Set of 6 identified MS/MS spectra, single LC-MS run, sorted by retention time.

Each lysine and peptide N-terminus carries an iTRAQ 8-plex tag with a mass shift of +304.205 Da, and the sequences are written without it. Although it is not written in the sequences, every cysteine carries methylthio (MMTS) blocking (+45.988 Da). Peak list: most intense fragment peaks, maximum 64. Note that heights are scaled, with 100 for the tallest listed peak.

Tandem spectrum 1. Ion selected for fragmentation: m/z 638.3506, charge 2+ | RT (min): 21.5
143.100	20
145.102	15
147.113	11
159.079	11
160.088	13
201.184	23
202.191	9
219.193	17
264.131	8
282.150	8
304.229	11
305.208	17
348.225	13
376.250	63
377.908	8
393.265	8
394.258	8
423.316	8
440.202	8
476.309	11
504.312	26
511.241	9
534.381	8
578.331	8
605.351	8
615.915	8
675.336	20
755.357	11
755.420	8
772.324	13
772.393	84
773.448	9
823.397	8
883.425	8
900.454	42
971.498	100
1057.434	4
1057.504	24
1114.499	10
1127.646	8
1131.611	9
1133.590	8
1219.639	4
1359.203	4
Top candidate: AQPPSSAASR, probability 90%
Modifications: only the fixed ones | From protein: Eukaryotic translation initiation factor 4 gamma 1 (EIF4G1, Q04637) | Order not fixed by the main ion series: P4-R10
Peak annotations:
675.336 y7
772.393 y8
900.454 y9
376.250 b1
504.312 b2
883.425 y9-NH3
476.309 a2

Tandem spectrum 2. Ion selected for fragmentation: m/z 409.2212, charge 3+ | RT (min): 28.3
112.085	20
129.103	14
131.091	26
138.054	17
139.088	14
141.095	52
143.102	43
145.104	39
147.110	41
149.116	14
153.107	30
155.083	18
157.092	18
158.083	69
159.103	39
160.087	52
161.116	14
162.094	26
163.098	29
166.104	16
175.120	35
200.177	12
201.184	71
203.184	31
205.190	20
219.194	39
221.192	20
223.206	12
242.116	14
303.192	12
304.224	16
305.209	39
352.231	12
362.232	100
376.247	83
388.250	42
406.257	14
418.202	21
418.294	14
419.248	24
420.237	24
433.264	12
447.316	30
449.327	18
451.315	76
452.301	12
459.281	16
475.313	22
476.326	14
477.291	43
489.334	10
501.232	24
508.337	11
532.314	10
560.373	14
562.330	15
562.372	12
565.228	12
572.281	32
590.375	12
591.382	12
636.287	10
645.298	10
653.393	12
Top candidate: TALAM[+15.9949]GADR, probability 90%
Modifications: oxidation on M5 | From protein: Electron transfer flavoprotein subunit beta (ETFB, P38117) | Order not fixed by the main ion series: G6-D8
Peak annotations:
175.120 y1
418.202 y4
565.228 y5
636.287 y6
406.257 b1
477.291 b2
590.375 b3
459.281 b2-H2O
562.372 a3
112.085 imm(R-NH3)
305.209 whole tag

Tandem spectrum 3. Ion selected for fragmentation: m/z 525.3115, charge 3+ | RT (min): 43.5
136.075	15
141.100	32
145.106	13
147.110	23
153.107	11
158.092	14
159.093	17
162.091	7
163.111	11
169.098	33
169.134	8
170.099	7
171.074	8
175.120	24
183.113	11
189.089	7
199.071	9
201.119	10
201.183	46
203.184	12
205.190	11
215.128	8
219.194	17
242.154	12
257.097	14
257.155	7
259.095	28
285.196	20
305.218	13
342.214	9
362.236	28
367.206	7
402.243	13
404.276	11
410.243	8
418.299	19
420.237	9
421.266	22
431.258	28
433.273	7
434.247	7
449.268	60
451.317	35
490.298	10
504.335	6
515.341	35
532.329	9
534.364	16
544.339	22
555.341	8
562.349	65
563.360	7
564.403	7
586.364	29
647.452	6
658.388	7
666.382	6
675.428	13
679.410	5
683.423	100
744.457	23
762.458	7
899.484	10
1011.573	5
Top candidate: GSLLSEPAIQVR, probability 99%
Modifications: only the fixed ones | From protein: Kinesin-like protein KIF13B (KIF13B, Q9NQT8) | Order not fixed by the main ion series: A8-I9, Q10-V11
Peak annotations:
175.120 y1
402.243 y3
586.364 y5
683.423 y6
342.214 y6++
899.484 y8
362.236 b1
449.268 b2
562.349 b3
675.428 b4
762.458 b5
158.092 y1-NH3
666.382 y6-NH3
431.258 b2-H2O
544.339 b3-H2O
744.457 b5-H2O
421.266 a2
534.364 a3
141.100 int(PA-CO)
169.098 int(PA)
170.099 int(PA) isotope

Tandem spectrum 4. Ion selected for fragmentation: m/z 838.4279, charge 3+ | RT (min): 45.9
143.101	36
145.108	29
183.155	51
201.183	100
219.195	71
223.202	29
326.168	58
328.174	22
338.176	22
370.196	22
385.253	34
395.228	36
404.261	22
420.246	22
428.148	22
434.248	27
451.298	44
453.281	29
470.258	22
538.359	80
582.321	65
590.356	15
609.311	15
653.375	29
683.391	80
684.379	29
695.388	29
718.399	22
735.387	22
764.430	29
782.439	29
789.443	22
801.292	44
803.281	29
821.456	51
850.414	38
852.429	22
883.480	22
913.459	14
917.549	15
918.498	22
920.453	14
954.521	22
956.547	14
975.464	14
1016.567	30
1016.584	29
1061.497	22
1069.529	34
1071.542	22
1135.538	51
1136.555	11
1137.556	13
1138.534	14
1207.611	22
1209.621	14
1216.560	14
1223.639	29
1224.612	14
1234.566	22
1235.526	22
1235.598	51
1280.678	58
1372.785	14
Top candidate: SLDDDLDGVPLDATEDSK, probability 90%
Modifications: only the fixed ones | From protein: U2 snRNP-associated SURP motif-containing protein (U2SURP, O15042) | Order not fixed by the main ion series: S1-D4, L6-D7, V9-L11, S17-K18
Peak annotations:
538.359 y2
653.375 y3
782.439 y4
883.480 y5
954.521 y6
1069.529 y7
718.399 y11++
735.387 b4
850.414 b5
1135.538 b8

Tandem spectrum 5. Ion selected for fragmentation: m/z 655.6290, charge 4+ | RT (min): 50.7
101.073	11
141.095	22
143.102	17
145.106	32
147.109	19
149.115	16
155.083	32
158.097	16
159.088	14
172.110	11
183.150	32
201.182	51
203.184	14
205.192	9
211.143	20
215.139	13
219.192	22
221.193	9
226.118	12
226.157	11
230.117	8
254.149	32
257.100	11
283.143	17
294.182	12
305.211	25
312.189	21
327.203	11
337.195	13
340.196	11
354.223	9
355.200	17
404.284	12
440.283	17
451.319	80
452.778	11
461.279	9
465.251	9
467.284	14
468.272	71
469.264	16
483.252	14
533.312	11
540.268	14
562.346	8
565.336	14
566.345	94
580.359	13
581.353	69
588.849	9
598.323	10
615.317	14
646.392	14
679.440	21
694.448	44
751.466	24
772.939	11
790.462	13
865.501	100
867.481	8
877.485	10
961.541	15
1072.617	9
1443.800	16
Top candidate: YILGNPLTPGVTQGPQIDK, probability 99%
Modifications: only the fixed ones | From protein: Aldehyde dehydrogenase 1A1 (ALDH1A1, P00352) | Order not fixed by the main ion series: P6-L7, P9-G14, P15-Q16
Peak annotations:
451.319 y1
566.345 y2
679.440 y3
452.778 y5++
1443.800 y11
772.939 y12++
468.272 b1
581.353 b2
694.448 b3
751.466 b4
865.501 b5
790.462 y4-NH3
440.283 a1
155.083 int(PG)
183.150 int(PL-CO)
211.143 int(PL)
215.139 int(LT)
226.118 int(PQ)
254.149 int(PGV)
294.182 int(PLT-H2O)
312.189 int(PLT)
355.200 int(TPGV)
565.336 int(PLTPGV)
305.211 whole tag

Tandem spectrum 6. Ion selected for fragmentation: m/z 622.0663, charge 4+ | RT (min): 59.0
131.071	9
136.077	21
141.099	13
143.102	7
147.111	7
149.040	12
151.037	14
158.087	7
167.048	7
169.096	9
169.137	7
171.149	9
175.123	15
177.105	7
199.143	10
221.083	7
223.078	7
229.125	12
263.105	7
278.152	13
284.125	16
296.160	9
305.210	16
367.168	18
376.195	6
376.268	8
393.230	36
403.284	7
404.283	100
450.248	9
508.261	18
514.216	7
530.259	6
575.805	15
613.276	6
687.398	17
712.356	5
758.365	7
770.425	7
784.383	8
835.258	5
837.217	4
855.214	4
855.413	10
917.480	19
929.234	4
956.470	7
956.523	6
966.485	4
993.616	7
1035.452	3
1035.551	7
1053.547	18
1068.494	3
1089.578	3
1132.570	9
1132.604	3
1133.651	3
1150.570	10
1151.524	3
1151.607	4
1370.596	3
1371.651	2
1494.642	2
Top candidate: VPADTEVVCAPPTAYIDFAR, probability 90%
Modifications: only the fixed ones | From protein: Triosephosphate isomerase (TPI1, P60174) | Order not fixed by the main ion series: P2-D4, T5-E6, V7-A10, T13-I16, F18-R20
Peak annotations:
393.230 y3
508.261 y4
956.470 y8
1053.547 y9
1150.570 y10
575.805 y10++
404.283 b1
687.398 b4
917.480 b6
376.195 y3-NH3
1132.570 y10-H2O
770.425 b5-H2O
169.096 int(PA)
171.149 int(VV-CO)
199.143 int(VV)
263.105 int(DF)
278.152 int(PPT-H2O)
284.125 int(PAD)
296.160 int(PPT)
514.216 int(PADTE)
136.077 imm(Y)

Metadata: Sample source (organism): Homo sapiens. Experimental condition: strain: Calu-3; material: cells. Cleaved with trypsin. Data acquired on TripleTOF 5600.